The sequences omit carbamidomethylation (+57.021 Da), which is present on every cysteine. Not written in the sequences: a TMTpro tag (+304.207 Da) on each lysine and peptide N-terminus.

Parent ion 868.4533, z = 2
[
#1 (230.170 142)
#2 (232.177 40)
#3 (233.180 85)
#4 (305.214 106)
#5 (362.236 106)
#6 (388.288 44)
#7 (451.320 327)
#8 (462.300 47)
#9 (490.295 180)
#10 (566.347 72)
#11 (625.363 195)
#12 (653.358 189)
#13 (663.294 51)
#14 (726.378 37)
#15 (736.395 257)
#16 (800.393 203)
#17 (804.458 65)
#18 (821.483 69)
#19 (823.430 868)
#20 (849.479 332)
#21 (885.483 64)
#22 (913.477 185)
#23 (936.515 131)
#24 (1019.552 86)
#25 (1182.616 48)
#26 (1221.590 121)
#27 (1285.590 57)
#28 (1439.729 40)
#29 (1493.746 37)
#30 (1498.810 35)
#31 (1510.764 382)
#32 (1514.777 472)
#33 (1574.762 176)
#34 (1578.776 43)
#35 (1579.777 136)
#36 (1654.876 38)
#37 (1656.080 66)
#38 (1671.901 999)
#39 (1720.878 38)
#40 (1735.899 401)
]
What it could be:
- GQYM[Oxidation]LPCDK, secure, 99%
Monoisotopic mass: 1734.8930 Da
Share of listed intensity explained: 58%
Backbone bonds with an ion: 8 of 8
Protein: Cathepsin D (CTSD, A0A9F2WB21)
Protein positions: 309-317
Taxon: Python bivittatus
Residues whose order the peaks leave open: none
Peak assignments:
mz,ion
451.320,y1+
566.347,y2+
726.378,y3+
823.430,y4+
936.515,y5+
362.236,b1+
490.295,b2+
653.358,b3+
800.393,b4+
913.477,b5+
1285.590,b8+
1019.552,y6-CH4SO+
1182.616,y7-CH4SO+
736.395,b4-CH4SO+
849.479,b5-CH4SO+
1221.590,b8-CH4SO+
462.300,a2+
625.363,a3+
885.483,a5+
1735.899,precursor+
305.214,whole tag

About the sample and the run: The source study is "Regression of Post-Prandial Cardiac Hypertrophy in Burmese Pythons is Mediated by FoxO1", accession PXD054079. This sample is of Python bivittatus origin. Experimental condition: material: heart ventricle tissue; mixed: pooled feeding timepoints (TMT multiplex). Cleavage enzyme: trypsin. Measurements were performed with Q Exactive HF-X as the instrument. Where isotope peaks gave a fragment's charge, it was converted to its singly charged m/z.